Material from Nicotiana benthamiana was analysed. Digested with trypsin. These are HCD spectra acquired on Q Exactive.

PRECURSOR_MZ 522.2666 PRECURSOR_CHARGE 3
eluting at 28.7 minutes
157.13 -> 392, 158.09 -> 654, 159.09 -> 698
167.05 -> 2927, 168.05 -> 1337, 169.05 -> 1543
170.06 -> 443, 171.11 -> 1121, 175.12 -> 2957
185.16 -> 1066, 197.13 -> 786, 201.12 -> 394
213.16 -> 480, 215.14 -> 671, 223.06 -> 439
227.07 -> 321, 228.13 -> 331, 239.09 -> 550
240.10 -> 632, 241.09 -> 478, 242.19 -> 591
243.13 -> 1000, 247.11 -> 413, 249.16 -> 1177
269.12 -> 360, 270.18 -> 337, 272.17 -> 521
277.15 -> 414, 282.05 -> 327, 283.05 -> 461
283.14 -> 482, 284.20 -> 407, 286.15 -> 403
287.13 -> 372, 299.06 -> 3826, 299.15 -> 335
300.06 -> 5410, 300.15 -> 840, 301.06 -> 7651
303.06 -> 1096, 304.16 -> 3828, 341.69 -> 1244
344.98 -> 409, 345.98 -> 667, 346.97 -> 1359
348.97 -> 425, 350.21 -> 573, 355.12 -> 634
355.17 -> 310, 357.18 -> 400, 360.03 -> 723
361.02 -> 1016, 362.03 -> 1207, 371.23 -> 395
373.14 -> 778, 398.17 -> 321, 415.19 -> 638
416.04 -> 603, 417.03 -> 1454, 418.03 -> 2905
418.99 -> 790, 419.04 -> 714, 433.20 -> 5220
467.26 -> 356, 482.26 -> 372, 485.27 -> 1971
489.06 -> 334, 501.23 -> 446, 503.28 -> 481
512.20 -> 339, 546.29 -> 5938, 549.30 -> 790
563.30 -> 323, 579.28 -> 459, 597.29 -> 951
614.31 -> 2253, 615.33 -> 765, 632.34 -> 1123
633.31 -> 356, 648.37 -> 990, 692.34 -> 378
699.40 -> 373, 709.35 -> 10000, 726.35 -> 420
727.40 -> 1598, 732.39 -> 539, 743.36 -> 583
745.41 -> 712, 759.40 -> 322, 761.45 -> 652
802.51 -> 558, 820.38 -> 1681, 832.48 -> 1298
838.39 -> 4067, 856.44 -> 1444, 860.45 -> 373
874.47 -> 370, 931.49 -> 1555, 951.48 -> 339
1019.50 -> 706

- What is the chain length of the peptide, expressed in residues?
  12 residues in total.

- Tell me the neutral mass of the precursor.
  1563.778 Da, i.e. (m/z − 1.00728) × 3.

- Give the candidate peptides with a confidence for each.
  1. LKEDQLEYLEER (confidence 99%)

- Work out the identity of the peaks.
  y1 175.12, y2 304.16, y3 433.20, y4 546.29, y5 709.35, y6 838.39, y7 951.48, y11 2+ 726.35, b2 242.19, b3 371.23, b5 614.31, b6 727.40, b7 856.44, b8 1019.50, y1-NH3 158.09, y2-H2O 286.15, y2-NH3 287.13, y3-H2O 415.19, y6-H2O 820.38, b5-NH3 597.29, b5-NH3 2+ 299.15, a6 699.40, internal EDQ-H2O 355.12, internal DQL 357.18, internal EDQ 373.14

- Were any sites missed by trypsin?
  1, C-terminal to K2.

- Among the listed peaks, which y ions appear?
  y1, y2, y3, y4, y5, y6, y7 and y11.

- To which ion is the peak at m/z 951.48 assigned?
  The peak at m/z 951.48 belongs to y7, i.e. the last 7 residues (LEYLEER), charge 1+.

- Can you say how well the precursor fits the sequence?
  The mass error is -0.1 ppm, as the calculated m/z is 522.2666.